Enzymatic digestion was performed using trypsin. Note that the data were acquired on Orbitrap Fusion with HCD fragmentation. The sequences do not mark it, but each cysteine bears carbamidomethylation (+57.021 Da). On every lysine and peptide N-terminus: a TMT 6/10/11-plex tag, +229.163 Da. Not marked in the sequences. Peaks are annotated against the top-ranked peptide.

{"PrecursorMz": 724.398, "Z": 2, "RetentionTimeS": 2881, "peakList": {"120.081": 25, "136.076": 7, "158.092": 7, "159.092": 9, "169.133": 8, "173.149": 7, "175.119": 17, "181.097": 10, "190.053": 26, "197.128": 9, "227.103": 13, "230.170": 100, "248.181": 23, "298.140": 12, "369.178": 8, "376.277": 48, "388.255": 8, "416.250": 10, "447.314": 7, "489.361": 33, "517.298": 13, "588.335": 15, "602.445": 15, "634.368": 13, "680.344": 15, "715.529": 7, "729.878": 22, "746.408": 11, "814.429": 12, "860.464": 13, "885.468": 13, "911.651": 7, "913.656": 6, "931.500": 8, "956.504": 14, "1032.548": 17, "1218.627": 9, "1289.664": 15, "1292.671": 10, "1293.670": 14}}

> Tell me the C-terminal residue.
Arginine, i.e. R.

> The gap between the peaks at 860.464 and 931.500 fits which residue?
Difference 71.036, in line with alanine (A) (residue mass 71.037).

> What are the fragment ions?
175.12 y1 +R, 634.37 y6, 860.46 y8 +PE, 931.50 y9 +A, 1032.55 y10 +T, 416.25 b1 +W, 517.30 b2 +T, 588.34 b3 +A, 814.43 b5 +PE, 885.47 b6 +A, 956.50 b7 +A, 158.09 y1-NH3, 388.26 a1, 298.14 int(APE), 369.18 int(APEA), 120.08 F immonium, 159.09 W immonium, 230.17 tag ion

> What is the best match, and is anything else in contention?
WTAPEAALFGR
Confidence: very high

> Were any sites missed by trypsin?
There are none.